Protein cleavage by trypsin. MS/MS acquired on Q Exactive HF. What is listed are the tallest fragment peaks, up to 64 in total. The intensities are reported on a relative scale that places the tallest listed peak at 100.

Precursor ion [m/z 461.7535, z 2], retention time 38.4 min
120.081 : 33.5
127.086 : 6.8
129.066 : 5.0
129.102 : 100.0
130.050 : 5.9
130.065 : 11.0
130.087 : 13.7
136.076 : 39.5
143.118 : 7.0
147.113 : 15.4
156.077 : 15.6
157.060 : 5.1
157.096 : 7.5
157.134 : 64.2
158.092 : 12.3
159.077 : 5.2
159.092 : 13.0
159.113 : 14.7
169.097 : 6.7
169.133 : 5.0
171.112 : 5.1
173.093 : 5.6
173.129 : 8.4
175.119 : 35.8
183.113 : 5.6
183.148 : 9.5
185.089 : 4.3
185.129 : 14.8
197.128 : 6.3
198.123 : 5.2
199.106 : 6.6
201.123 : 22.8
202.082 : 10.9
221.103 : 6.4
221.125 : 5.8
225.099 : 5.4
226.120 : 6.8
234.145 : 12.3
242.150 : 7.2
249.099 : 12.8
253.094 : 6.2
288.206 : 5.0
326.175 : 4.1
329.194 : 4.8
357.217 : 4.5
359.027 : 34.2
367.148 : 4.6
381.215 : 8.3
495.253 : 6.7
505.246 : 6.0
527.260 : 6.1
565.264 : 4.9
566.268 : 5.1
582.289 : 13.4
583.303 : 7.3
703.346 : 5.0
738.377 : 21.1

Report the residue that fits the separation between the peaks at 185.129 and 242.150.
The match is glycine (G): gap 57.021, residue mass 57.021.

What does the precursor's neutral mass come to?
By the relation M = (m/z − 1.00728) × 2, M is 921.492 Da.

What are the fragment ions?
imm F = 120.081, y1-18 = 129.102, y1-17 = 130.087, y1 = 147.113, a2 = 157.134, b2 = 185.129, y2 = 234.145, b3 = 242.150, y3 = 381.215, y4 = 495.253, y5-17 = 565.264, y5 = 582.289, y7 = 738.377

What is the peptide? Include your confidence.
  AIGVSNFSK (confidence 0.99)

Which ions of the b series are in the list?
b2 and b3.